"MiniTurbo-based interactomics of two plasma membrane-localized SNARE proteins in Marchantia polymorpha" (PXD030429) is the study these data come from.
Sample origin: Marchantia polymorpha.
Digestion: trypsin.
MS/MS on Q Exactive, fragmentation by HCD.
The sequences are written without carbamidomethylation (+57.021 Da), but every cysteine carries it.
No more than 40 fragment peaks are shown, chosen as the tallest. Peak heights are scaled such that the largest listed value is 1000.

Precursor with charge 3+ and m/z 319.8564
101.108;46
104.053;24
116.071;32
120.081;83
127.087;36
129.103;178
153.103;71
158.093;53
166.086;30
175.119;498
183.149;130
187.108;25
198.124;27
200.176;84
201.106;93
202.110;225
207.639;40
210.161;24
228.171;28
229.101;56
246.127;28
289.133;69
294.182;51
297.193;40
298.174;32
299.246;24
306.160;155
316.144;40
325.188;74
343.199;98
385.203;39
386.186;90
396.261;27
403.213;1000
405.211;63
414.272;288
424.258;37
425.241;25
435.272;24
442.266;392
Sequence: KVDVIPMR
Confidence: confident, 99%
Modified residues: none
Molecular formula: C42H76N12O11S
Share of listed intensity explained: 78%
Backbone bonds with an ion: 6 of 7
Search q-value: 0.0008
Observed mass: 956.547 Da
Fragment assignments:
101.108  a1
104.053  immonium M
158.093  y1-NH3
175.119  y1
200.176  a2
201.106  internal-PM-CO
202.110  y3(2+)
210.161  b2-H2O
228.171  b2
229.101  internal-PM
289.133  y2-NH3
306.160  y2
325.188  b3-H2O
343.199  b3
385.203  y3-H2O
386.186  y3-NH3
403.213  y3
414.272  a4
424.258  b4-H2O
425.241  b4-NH3
442.266  b4